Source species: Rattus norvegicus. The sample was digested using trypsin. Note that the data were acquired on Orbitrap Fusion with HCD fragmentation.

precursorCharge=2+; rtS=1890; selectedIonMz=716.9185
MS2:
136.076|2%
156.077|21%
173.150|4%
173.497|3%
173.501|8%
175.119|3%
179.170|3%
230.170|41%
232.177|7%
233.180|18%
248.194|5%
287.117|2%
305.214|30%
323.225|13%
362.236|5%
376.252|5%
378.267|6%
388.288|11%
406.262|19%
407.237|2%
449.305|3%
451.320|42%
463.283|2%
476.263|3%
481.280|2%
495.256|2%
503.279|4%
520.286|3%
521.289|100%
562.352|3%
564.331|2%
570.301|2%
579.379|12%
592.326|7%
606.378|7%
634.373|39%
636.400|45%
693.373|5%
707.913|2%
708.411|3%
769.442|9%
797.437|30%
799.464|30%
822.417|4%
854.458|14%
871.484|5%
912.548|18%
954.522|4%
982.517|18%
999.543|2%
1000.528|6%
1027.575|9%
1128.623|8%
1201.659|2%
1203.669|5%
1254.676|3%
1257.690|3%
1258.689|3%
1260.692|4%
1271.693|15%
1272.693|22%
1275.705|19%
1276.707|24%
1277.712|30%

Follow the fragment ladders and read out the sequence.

The precursor m/z of 716.9185 at charge 2+ translates to a neutral mass of 1431.822 Da.

For the y series, read from the C-terminus and start from water plus a proton (19.018):
y1 451.320: +432.302 = K(+304.21)
y2 579.379: +128.059 = Q
y3 636.400: +57.021 = G
y4 799.464: +163.064 = Y
y5 912.548: +113.084 = L/I
y6 1027.575: +115.027 = D
Intact peptide (MH+) less the final y ion: 405.25 = T with the terminal +304.21

The b series is read from the N-terminus and starts from a proton (1.007):
b1 406.262: +405.255 = T with the terminal +304.21
b2 521.289: +115.027 = D
b3 634.373: +113.084 = L/I
b4 797.437: +163.064 = Y
b5 854.458: +57.021 = G
b6 982.517: +128.059 = Q
MH+ minus water minus the last b ion: 432.30 = K(+304.21)

Result: [TMTpro]-TDIYGQK[TMTpro], 1431.822 Da (calculated). The masses do not tell L from I, so that choice is not read from the ladders.

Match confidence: very strong
Fragment matches: 451.32 is y(1) | 579.38 is y(2) | 636.40 is y(3) | 799.46 is y(4) | 912.55 is y(5) | 1027.58 is y(6) | 406.26 is b(1) | 521.29 is b(2) | 634.37 is b(3) | 797.44 is b(4) | 854.46 is b(5) | 982.52 is b(6) | 562.35 is y(2)-17 | 503.28 is b(2)-18 | 378.27 is a(1) | 606.38 is a(3) | 769.44 is a(4) | 954.52 is a(6) | 707.91 is prec-18(2+) | 708.41 is prec-17(2+) | 136.08 is Imm-Y | 305.21 is whole tag